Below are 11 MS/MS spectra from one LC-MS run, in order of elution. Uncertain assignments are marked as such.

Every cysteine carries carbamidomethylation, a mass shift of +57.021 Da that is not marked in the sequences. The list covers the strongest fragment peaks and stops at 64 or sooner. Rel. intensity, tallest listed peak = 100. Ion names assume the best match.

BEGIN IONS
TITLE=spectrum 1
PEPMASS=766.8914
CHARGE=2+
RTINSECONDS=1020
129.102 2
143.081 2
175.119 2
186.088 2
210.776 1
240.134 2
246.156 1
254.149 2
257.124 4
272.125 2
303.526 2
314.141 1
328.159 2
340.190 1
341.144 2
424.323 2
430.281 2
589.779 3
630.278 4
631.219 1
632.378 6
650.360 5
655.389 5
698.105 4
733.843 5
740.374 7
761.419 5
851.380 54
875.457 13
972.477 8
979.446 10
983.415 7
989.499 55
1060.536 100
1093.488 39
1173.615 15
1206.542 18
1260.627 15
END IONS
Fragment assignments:
1060.536 y10
989.499 y9
1173.615 y11
875.457 y8
972.477 y9-NH3
632.378 y6
761.419 y7
175.119 y1
186.088 AN internal
430.281 y4
341.144 b4-H2O
272.125 b3
143.081 b2
246.156 y2
Call: AAESLANNETTALAR picked at isotope +1
Estimated confidence: 99%
Could also be: none close
PTMs: none
Bonds covered: 11 of 14
Residues the ladder does not order: A12-L13

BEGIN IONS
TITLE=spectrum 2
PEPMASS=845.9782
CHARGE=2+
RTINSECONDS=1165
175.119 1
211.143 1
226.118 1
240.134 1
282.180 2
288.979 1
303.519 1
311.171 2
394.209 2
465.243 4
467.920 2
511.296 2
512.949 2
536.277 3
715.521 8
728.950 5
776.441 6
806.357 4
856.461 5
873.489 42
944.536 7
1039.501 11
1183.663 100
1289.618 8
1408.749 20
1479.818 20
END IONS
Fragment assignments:
1183.663 y13
873.489 y9
1479.818 y17
1408.749 y16
944.536 y10
776.441 y8
856.461 y9-NH3
465.243 PGAPAA internal
394.209 PAPGA internal
511.296 y5
282.180 b3
311.171 APAA internal
175.119 y1
226.118 APG internal
211.143 b2
240.134 APA internal
Call: LPAPGAPAAAPPPAPAPAR picked at isotope +1
Estimated confidence: 90%
Could also be: none close
PTMs: none
Bonds covered: 8 of 18
Residues the ladder does not order: L1-P2, P4-A6, P7-A9, P12-A14, P15-A18

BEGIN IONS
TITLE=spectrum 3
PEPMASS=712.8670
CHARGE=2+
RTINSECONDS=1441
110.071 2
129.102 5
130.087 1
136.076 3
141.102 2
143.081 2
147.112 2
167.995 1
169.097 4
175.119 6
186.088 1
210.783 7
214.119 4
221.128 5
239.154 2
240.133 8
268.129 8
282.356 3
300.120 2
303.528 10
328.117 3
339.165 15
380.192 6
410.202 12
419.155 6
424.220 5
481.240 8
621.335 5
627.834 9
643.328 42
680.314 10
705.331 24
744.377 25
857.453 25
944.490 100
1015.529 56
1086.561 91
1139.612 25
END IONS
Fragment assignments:
944.490 y8
1086.561 y10
1015.529 y9
643.328 y5
857.453 y7
744.377 y6
339.165 b4
410.202 b5
627.834 y12²⁺
268.129 b3
481.240 b6
240.133 a3
175.119 y1
169.097 AP internal
214.119 AAA internal
136.076 Imm-Y
143.081 a2
141.102 AP-CO internal
110.071 Imm-H
Call: [Formyl]-AAPAAASLTPAHYR
Estimated confidence: 85%
Could also be: something else (prob. 15%)
PTMs: formylation on the N-terminus
Bonds covered: 9 of 13
Residues the ladder does not order: A1-A2, P10-Y13

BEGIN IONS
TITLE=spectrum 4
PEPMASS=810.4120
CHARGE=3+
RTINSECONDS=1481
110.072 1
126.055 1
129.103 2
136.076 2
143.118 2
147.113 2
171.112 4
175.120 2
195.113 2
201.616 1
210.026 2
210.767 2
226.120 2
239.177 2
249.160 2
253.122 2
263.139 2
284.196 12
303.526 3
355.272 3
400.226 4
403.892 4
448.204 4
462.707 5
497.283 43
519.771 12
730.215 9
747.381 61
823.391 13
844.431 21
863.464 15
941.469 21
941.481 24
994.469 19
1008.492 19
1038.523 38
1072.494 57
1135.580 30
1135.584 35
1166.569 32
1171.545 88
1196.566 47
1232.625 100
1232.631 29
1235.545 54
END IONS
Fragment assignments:
747.381 y9
1038.523 y12
1135.584 y13
1232.631 y14
941.481 y11
844.431 y10
994.469 b11-H2O
519.771 y12²⁺
175.120 y1
110.072 Imm-H
Call: GDGHTVTSVSALAPPPPPAASSGAGAR picked at isotope +1
Estimated confidence: 90%
Could also be: none close
PTMs: none
Bonds covered: 7 of 26
Residues the ladder does not order: G1-A13, A19-A26

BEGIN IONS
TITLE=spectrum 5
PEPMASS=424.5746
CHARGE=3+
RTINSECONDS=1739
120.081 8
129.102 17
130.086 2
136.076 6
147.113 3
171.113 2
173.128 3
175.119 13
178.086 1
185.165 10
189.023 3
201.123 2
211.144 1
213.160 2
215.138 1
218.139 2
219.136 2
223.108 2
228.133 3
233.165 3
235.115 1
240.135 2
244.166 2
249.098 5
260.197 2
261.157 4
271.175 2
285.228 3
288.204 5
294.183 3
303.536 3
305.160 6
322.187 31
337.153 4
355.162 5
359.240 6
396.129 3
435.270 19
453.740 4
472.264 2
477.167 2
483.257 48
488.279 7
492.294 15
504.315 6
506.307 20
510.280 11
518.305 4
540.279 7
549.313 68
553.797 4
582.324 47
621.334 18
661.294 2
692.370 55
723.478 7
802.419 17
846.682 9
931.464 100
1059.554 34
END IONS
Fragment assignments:
931.464 y9
549.313 y5
1059.554 y10
322.187 y2
435.270 y3
802.419 y8
492.294 y4
175.119 y1
185.165 a2
120.081 Imm-F
305.160 y2-NH3
355.162 KED[Dehydrated] internal
337.153 KED[Dehydrated]-H2O internal
228.133 GGL internal
213.160 b2
218.139 y3²⁺
171.113 GL internal
Call: IVKED[Dehydrated]GVGGLFR
Estimated confidence: 85%
Could also be: something else (prob. 15%)
PTMs: dehydration on D5
Bonds covered: 8 of 11
Residues the ladder does not order: I1-V2, D5-V7

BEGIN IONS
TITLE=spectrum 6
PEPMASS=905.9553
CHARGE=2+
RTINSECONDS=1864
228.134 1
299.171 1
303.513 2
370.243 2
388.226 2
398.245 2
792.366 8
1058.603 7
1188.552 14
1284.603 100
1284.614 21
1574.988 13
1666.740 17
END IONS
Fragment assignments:
1284.603 y12
398.245 b5
370.243 a5
388.226 y4
299.171 GLQ internal
228.134 b3
Call: VAGGLQPPSIDEEEAAAR picked at isotope +1
Estimated confidence: 60%
Could also be: something else (prob. 40%)

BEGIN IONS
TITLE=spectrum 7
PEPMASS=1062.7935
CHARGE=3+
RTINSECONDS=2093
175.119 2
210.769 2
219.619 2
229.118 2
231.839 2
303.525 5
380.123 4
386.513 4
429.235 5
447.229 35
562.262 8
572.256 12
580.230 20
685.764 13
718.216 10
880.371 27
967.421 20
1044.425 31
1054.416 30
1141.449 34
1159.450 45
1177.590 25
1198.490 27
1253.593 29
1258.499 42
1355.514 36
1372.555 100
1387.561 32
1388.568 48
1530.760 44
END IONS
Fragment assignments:
1372.555 y16
1388.568 b12+i
1159.450 b10
1258.499 b11
1355.514 y16-NH3
447.229 y5
1387.561 b12
1044.425 b9
1198.490 y14
880.371 y10
967.421 y11
580.230 b10²⁺
685.764 b12-NH3²⁺
562.262 y6
229.118 EV internal
175.119 y1
Call: RNDDGEEVEDVEVEVVSSGSSSSSGSN[Deamidated]GASGR picked at isotope +1
Estimated confidence: 90%
Could also be: none close
PTMs: deamidation on N27
Bonds covered: 11 of 31
Residues the ladder does not order: R1-E9, V13-V16, G19-S21, S23-S26, G28-G31

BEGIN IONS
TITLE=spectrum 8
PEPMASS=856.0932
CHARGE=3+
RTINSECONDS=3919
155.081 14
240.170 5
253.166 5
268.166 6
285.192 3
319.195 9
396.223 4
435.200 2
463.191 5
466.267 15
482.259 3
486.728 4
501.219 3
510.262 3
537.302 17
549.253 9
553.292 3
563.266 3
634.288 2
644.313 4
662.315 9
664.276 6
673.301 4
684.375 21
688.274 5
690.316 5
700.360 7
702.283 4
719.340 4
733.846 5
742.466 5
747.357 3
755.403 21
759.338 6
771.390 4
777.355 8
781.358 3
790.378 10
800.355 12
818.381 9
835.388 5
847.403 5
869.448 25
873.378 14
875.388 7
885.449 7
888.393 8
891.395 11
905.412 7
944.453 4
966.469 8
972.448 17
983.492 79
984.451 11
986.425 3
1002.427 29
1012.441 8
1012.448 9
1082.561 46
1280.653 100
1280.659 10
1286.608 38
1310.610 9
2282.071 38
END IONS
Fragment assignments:
983.492 y9
1082.561 y10
2282.071 y21-NH3
1286.608 b12
869.448 y8
755.403 y7
684.375 y6
537.302 y5
972.448 b9
466.267 y4
155.081 b2
1280.659 y12
319.195 y3
966.469 y9-NH3
268.166 b3
835.388 b8
240.170 a3
733.846 b14-H2O²⁺
463.191 LD[Dehydrated]DH internal
396.223 b4
944.453 a9
486.728 b9²⁺
510.262 b5
Call: GPIQNLD[Dehydrated]DHLSNPTVNNAFAFATK
Estimated confidence: 45%
Could also be: GPIQNLDD[Dehydrated]HLSNPTVNNAFAFATK (prob. 45%)

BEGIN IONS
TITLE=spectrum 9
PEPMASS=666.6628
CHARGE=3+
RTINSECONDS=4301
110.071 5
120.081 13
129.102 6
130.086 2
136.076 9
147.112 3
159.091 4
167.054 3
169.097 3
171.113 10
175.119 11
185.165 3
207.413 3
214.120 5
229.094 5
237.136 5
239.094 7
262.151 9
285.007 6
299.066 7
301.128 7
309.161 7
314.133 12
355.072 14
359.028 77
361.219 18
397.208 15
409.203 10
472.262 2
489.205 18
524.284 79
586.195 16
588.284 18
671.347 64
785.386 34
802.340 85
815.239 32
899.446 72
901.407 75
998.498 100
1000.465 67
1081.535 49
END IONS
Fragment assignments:
998.498 y8
802.340 b7
524.284 y4
901.407 b8
899.446 y7
1000.465 b9
671.347 y5
1081.535 b10-H2O
785.386 y6
489.205 STYH internal
361.219 y3
120.081 Imm-F
314.133 b3
175.119 y1
171.113 a2
136.076 Imm-Y
262.151 y2
301.128 YH internal
229.094 NN internal
237.136 HV internal
214.120 VN internal
110.071 Imm-H
Call: [Formyl]-GLDSTYHVVVNNFYVSR
Estimated confidence: 80%
Could also be: something else (prob. 20%)

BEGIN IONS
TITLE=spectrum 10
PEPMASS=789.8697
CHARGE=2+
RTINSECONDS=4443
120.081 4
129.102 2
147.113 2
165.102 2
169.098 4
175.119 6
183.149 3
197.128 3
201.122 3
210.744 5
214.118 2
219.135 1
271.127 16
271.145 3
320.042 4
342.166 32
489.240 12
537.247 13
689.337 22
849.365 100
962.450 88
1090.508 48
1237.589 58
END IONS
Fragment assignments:
849.365 y6
962.450 y7
1237.589 y9
1090.508 y8
342.166 b3
689.337 y5
271.127 b2
537.247 y8-NH3²⁺
489.240 b4
175.119 y1
120.081 Imm-F
Call: [Formyl]-ELAFQICHEFTR
Estimated confidence: 85%
Could also be: something else (prob. 15%)
PTMs: formylation on the N-terminus
Bonds covered: 7 of 11
Residues the ladder does not order: E1-L2, H8-T11

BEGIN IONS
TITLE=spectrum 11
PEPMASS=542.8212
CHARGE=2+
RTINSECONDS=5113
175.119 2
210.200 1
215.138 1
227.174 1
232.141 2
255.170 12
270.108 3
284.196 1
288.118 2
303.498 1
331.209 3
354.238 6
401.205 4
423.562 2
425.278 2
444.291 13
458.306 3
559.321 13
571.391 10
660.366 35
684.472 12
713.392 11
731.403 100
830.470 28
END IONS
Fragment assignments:
731.403 y7
660.366 y6
830.470 y8
444.291 y4
559.321 y5
255.170 b2
713.392 y7-H2O
354.238 b3
401.205 ATDL internal
270.108 ATD-H2O internal
331.209 y3
288.118 ATD internal
425.278 b4
175.119 y1
232.141 y2
284.196 LVA internal
227.174 a2
Call: [Formyl]-ILVATDLVGR
Estimated confidence: 85%
Could also be: something else (prob. 15%)
PTMs: formylation on the N-terminus
Bonds covered: 8 of 9
Residues the ladder does not order: I1-L2

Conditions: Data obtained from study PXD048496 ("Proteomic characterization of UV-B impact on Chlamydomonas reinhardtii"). The biological source of the sample is Chlamydomonas reinhardtii. Digestion protease: trypsin. Spectrometer: Q Exactive HF.